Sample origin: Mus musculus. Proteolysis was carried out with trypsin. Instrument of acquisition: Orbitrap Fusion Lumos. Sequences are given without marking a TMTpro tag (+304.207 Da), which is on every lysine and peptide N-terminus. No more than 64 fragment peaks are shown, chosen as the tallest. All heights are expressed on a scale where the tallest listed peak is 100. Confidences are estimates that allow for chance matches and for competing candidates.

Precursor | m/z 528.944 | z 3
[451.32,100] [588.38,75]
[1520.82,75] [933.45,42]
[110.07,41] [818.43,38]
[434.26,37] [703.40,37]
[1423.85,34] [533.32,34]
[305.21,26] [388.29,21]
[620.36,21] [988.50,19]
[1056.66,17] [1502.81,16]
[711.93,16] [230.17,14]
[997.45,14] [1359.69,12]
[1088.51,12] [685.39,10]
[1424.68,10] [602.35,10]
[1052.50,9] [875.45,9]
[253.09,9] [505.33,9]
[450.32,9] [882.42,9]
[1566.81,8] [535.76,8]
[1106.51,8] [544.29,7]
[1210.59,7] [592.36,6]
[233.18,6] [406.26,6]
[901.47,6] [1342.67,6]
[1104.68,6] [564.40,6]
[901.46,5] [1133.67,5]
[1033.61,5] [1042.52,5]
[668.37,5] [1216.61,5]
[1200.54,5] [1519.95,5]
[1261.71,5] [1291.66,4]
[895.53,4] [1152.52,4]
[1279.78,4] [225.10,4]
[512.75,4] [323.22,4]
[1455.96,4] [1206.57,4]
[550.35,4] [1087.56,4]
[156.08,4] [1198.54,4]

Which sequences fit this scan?
EVSM[+15.9949]DDHK - 99%

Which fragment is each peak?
{"y1": 451.32, "y2": 588.38, "b6-CH4SO": 933.45, "immonium H": 110.07, "y4": 818.43, "b1": 434.26, "y3": 703.40, "b2": 533.32, "tag ion": 305.21, "b3": 620.36, "y6-CH4SO": 988.50, "b6": 997.45, "y3-H2O": 685.39, "b3-H2O": 602.35, "y6": 1052.50, "int DH": 253.09, "a2": 505.33, "b5": 882.42, "a3": 592.36, "a1": 406.26, "y5-CH4SO": 901.47, "int DH-CO": 225.10}